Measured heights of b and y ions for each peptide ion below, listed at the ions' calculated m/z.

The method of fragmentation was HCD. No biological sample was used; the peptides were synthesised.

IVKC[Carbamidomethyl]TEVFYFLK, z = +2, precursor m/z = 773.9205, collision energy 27
(147.113 78) [y1] (213.160 100) [b2]
(260.197 89) [y2] (341.255 33) [b3]
(407.265 89) [y3] (501.285 111) [b4]
(570.329 67) [y4] (570.792 22) [b9++]
(602.333 22) [b5] (603.797 11) [y9++]
(667.844 999) [y10++] (717.397 289) [y5]
(731.376 22) [b6] (816.465 67) [y6]
(830.444 33) [b7] (945.508 78) [y7]
(977.512 33) [b8] (1046.556 178) [y8]
(1140.576 22) [b9] (1206.586 411) [y9]
(1287.644 44) [b10] (1334.681 200) [y10]
(1400.728 22) [b11]

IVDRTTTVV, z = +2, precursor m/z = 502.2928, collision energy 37
(118.086 727) [y1] (213.160 163) [b2]
(217.155 261) [y2] (484.288 130) [b4]
(585.336 87) [b5] (676.399 98) [y6]
(686.383 261) [b6] (787.431 999) [b7]
(791.426 640) [y7] (886.499 163) [b8]
(890.494 326) [y8]

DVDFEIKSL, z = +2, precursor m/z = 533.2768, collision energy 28
(132.102 100) [y1] (215.103 624) [b2]
(219.134 200) [y2] (330.130 450) [b3]
(347.229 500) [y3] (460.313 325) [y4]
(477.198 50) [b4] (589.356 275) [y5]
(606.241 125) [b5] (719.325 50) [b6]
(736.424 325) [y6] (851.451 999) [y7]
(934.452 75) [b8]

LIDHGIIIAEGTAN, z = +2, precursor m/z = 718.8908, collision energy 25
(133.061 400) [y1] (204.098 599) [y2]
(227.175 59) [b2] (305.146 129) [y3]
(342.202 24) [b3] (362.167 282) [y4]
(438.271 47) [b8++] (473.790 153) [b9++]
(479.261 59) [b4] (491.210 317) [y5]
(536.283 106) [b5] (538.311 400) [b10++]
(562.247 388) [y6] (566.822 247) [b11++]
(617.346 364) [b12++] (649.367 447) [b6]
(652.864 118) [b13++] (675.331 141) [y7]
(762.451 670) [b7] (788.415 47) [y8]
(875.535 999) [b8] (946.572 752) [b9]
(1075.615 588) [b10] (1132.636 259) [b11]
(1210.606 12) [y12] (1233.684 270) [b12]
(1304.721 94) [b13]

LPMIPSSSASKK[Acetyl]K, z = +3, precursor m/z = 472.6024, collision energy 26
(147.113 38) [y1] (211.144 77) [b2]
(342.185 192) [b3] (345.711 19) [y6++]
(389.227 19) [y7++] (432.743 19) [y8++]
(455.269 58) [b4] (481.269 999) [y9++]
(532.345 77) [y4] (537.811 327) [y10++]
(603.332 250) [y11++] (651.858 461) [y12++]
(690.414 58) [y6] (777.446 38) [y7]
(864.479 38) [y8] (961.531 307) [y9]

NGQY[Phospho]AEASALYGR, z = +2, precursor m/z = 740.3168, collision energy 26
(172.072 80) [b2] (175.119 90) [y1]
(232.140 519) [y2] (300.130 350) [b3]
(395.204 659) [y3] (508.288 430) [y4]
(543.160 290) [b4] (579.325 430) [y5]
(614.197 150) [b5] (654.785 390) [y11++]
(666.357 799) [y6] (683.295 290) [y12++]
(737.394 999) [y7] (743.240 140) [b6]
(814.277 80) [b7] (866.437 719) [y8]
(937.474 889) [y9] (972.346 60) [b9]
(1085.430 100) [b10] (1180.503 949) [y10]
(1248.493 30) [b11]

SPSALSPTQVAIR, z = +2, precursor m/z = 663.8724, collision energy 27
(175.119 40) [y1] (185.092 110) [b2]
(272.124 90) [b3] (288.203 20) [y2]
(343.161 240) [b4] (359.240 40) [y3]
(392.737 40) [y7++] (436.253 40) [y8++]
(456.245 290) [b5] (458.309 30) [y4]
(543.277 150) [b6] (586.367 20) [y5]
(620.356 110) [y12++] (687.415 30) [y6]
(784.468 839) [y7] (871.500 999) [y8]
(968.505 10) [b10] (984.584 360) [y9]
(1055.621 120) [y10] (1142.653 150) [y11]
(1152.626 10) [b12]

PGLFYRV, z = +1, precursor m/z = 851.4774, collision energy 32
(155.081 280) [b2] (268.166 999) [b3]
(274.187 110) [y2] (415.234 649) [b4]
(437.251 170) [y3] (578.297 300) [b5]
(584.319 90) [y4] (697.403 60) [y5]
(734.398 669) [b6] (754.425 70) [y6]

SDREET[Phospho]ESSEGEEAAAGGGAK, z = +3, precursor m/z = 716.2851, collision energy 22
(147.113 80) [y1] (218.150 50) [y2]
(301.666 40) [y8++] (332.193 90) [y4]
(366.188 50) [y9++] (389.214 549) [y5]
(430.709 50) [y10++] (459.220 140) [y11++]
(460.251 579) [y6] (464.158 80) [b7++]
(507.674 130) [b8++] (523.741 100) [y12++]
(531.289 879) [y7] (551.190 30) [b9++]
(567.257 120) [y13++] (602.326 989) [y8]
(610.773 130) [y14++] (615.712 180) [b10++]
(644.222 260) [b11++] (708.744 420) [b12++]
(731.368 899) [y9] (773.265 450) [b13++]
(798.267 120) [b6] (808.783 509) [b14++]
(844.302 270) [b15++] (860.411 290) [y10]
(879.821 190) [b16++] (908.331 40) [b17++]
(917.432 999) [y11] (927.309 410) [b7]
(1014.341 290) [b8] (1046.475 200) [y12]
(1101.373 140) [b9] (1133.507 60) [y13]
(1220.539 60) [y14] (1230.416 230) [b10]
(1287.437 100) [b11] (1416.480 50) [b12]

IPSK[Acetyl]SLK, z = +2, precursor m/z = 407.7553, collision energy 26
(147.113 30) [y1] (211.144 20) [b2]
(347.229 20) [y3] (351.213 999) [y6++]
(517.334 30) [y4] (555.314 20) [b5]
(604.366 210) [y5] (701.419 619) [y6]

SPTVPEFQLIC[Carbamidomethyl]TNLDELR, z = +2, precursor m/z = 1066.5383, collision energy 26
(175.119 80) [y1] (185.092 60) [b2]
(286.140 360) [b3] (288.203 60) [y2]
(385.208 859) [b4] (417.246 100) [y3]
(482.261 20) [b5] (532.273 80) [y4]
(611.304 60) [b6] (645.357 40) [y5]
(758.372 60) [b7] (759.400 100) [y6]
(761.390 20) [y12++] (860.447 120) [y7]
(874.438 999) [y14++] (886.430 80) [b8]
(923.972 120) [y15++] (999.515 100) [b9]
(1020.478 440) [y8] (1112.599 100) [b10]
(1133.562 240) [y9] (1246.646 160) [y10]
(1374.705 120) [y11] (1521.773 60) [y12]
(1747.868 460) [y14]

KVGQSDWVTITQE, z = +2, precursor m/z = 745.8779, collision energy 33
(148.060 413) [y1] (228.171 65) [b2]
(276.119 652) [y2] (285.192 65) [b3]
(377.167 869) [y3] (401.198 87) [b7++]
(413.251 109) [b4] (490.251 65) [y4]
(500.283 65) [b5] (501.256 239) [b9++]
(591.298 65) [y5] (608.322 152) [b11++]
(615.310 391) [b6] (801.389 586) [b7]
(900.457 999) [b8] (1001.505 847) [b9]
(1114.589 608) [b10] (1215.637 152) [b11]

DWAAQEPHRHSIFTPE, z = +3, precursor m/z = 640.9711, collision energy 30
(148.060 100) [y1] (245.113 999) [y2]
(302.114 290) [b2] (346.161 100) [y3]
(373.151 90) [b3] (444.188 30) [b4]
(572.246 10) [b5] (610.812 40) [y10++]
(614.784 20) [b10++] (658.300 120) [b11++]
(675.333 20) [y11++] (714.842 90) [b12++]
(739.363 20) [y12++] (774.881 130) [y13++]
(788.376 150) [b13++] (810.400 380) [y14++]
(830.404 270) [y7] (838.900 80) [b14++]
(986.505 10) [y8] (1091.502 10) [b9]
(1220.617 30) [y10] (1228.561 10) [b10]

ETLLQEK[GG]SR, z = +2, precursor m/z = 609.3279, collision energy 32
(175.119 100) [y1] (231.098 140) [b2]
(262.151 80) [y2] (344.182 150) [b3]
(381.199 60) [y5++] (437.741 100) [y6++]
(504.289 210) [y3] (633.331 519) [y4]
(761.390 999) [y5] (874.474 539) [y6]
(987.558 170) [y7]